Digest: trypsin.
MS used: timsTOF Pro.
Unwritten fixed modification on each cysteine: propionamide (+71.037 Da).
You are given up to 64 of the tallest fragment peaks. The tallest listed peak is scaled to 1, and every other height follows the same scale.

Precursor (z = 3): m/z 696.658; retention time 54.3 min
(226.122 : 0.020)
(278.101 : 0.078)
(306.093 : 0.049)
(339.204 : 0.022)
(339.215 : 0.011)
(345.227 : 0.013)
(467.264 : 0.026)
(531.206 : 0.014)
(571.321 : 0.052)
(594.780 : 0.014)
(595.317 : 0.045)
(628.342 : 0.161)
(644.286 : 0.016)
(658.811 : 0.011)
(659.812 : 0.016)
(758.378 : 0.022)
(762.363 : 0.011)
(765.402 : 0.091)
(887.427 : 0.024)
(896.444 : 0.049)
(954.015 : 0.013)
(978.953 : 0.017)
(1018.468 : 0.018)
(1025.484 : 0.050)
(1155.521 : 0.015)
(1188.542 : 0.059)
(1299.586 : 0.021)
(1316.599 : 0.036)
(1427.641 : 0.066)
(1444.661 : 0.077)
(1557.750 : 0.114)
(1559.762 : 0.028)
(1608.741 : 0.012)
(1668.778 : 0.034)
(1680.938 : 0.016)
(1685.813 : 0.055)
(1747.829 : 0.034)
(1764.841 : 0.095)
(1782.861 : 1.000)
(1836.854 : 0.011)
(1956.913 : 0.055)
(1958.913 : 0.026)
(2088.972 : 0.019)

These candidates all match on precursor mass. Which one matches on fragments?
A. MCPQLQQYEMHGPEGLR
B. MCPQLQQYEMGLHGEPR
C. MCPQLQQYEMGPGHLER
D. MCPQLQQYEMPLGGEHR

MCPQLQQYEMHGPEGLR, listed as A.

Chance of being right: 99%
Peak annotations:
  278.101 a2
  306.093 b2
  339.204 internal PQL
  345.227 y3
  467.264 internal PQLQ
  531.206 b4
  571.321 y5
  594.780 y10++
  595.317 internal PQLQQ
  628.342 y6
  644.286 b5
  658.811 y11++
  765.402 y7
  896.444 y8
  978.953 y16++
  1025.484 y9
  1188.542 y10
  1299.586 y11-NH3
  1316.599 y11
  1427.641 y12-NH3
  1444.661 y12
  1557.750 y13
  1668.778 y14-NH3
  1685.813 y14
  1764.841 y15-H2O
  1782.861 y15
  1956.913 y16